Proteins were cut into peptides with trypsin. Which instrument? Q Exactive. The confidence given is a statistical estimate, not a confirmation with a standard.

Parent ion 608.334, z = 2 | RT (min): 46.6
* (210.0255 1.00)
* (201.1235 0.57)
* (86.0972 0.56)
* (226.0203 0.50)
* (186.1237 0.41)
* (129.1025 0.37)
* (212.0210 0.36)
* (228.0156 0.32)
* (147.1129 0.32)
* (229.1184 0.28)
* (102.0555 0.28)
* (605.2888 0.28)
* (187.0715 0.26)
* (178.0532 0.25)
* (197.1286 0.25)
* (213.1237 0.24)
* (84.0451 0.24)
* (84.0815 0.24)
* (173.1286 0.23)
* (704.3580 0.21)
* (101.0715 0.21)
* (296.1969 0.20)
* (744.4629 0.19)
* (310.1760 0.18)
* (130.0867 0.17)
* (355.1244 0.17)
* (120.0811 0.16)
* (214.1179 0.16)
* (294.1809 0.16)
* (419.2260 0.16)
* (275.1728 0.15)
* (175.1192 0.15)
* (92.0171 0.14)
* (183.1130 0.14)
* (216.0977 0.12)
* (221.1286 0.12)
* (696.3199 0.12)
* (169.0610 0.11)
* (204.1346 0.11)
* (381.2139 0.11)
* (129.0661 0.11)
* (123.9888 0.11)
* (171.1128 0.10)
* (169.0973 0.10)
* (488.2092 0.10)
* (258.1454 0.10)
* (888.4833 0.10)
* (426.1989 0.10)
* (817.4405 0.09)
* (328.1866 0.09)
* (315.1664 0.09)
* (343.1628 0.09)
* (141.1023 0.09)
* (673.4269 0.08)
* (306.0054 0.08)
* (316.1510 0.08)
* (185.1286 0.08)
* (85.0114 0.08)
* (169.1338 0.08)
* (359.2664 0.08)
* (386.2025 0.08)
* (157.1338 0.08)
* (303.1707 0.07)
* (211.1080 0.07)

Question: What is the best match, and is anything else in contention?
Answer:
1) EVVALVGESGAGK, almost certain

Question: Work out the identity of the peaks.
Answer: 84.05 = imm(E-H2O); 84.08 = imm(K-NH3); 86.10 = imm(L/I); 102.06 = a1; 129.10 = y1-H2O; 130.09 = y1-NH3; 147.11 = y1; 186.12 = y2-H2O; 201.12 = a2; 204.13 = y2; 211.11 = b2-H2O; 216.10 = internal-SGA; 229.12 = b2; 258.15 = y3-NH3; 275.17 = y3; 310.18 = b3-H2O; 315.17 = y4-NH3; 328.19 = b3; 381.21 = b4-H2O; 419.23 = y5; 605.29 = y7; 704.36 = y8; 817.44 = y9; 888.48 = y10

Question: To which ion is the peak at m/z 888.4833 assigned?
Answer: The signal at m/z 888.4833 is annotated y10: the last 10 residues (ALVGESGAGK), charge 1+.

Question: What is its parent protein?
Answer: ABC transporter, ATP-binding protein OppD (oppD, A0R260), residues 35 to 47.

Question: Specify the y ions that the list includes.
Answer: y1, y2, y3, y5, y7, y8, y9 and y10.